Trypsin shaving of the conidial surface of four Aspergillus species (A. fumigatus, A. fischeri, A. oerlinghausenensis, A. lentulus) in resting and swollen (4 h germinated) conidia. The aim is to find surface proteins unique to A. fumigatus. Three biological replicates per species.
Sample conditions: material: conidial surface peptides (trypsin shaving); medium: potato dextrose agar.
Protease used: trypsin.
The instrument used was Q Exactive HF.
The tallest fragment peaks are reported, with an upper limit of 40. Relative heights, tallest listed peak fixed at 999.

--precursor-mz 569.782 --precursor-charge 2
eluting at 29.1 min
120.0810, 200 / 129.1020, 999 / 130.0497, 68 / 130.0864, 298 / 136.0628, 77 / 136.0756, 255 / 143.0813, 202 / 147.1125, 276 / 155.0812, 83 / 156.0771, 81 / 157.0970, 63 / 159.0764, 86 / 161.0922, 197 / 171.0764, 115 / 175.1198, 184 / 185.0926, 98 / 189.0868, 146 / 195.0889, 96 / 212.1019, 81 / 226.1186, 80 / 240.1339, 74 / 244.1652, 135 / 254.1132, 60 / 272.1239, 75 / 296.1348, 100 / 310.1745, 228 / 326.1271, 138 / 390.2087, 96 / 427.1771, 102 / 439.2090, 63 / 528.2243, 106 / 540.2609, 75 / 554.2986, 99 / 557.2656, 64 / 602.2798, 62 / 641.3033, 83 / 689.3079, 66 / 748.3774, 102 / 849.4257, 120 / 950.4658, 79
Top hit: STTTGHMIYK
Probability correct: 99%
Modifications: none
Calculated mass: 1137.5488 Da
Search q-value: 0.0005
Neutral mass: 1137.549 Da
Marked peaks:
120.0810, 200 ? / 129.1020, 999 y_1-H2O / 130.0497, 68 ? / 130.0864, 298 y_1-NH3 / 136.0628, 77 ? / 136.0756, 255 immonium Y / 143.0813, 202 ? / 147.1125, 276 y_1 / 155.0812, 83 ? / 156.0771, 81 ? / 157.0970, 63 ? / 159.0764, 86 ? / 161.0922, 197 a_2 / 171.0764, 115 b_2-H2O / 175.1198, 184 ? / 185.0926, 98 ? / 189.0868, 146 b_2 / 195.0889, 96 ? / 212.1019, 81 ? / 226.1186, 80 ? / 240.1339, 74 ? / 244.1652, 135 ? / 254.1132, 60 ? / 272.1239, 75 b_3-H2O / 296.1348, 100 internal-TGH / 310.1745, 228 y_2 / 326.1271, 138 internal-GHM / 390.2087, 96 ? / 427.1771, 102 internal-TGHM / 439.2090, 63 internal-GHMI / 528.2243, 106 ? / 540.2609, 75 ? / 554.2986, 99 y_4 / 557.2656, 64 ? / 602.2798, 62 ? / 641.3033, 83 ? / 689.3079, 66 ? / 748.3774, 102 y_6 / 849.4257, 120 y_7 / 950.4658, 79 y_8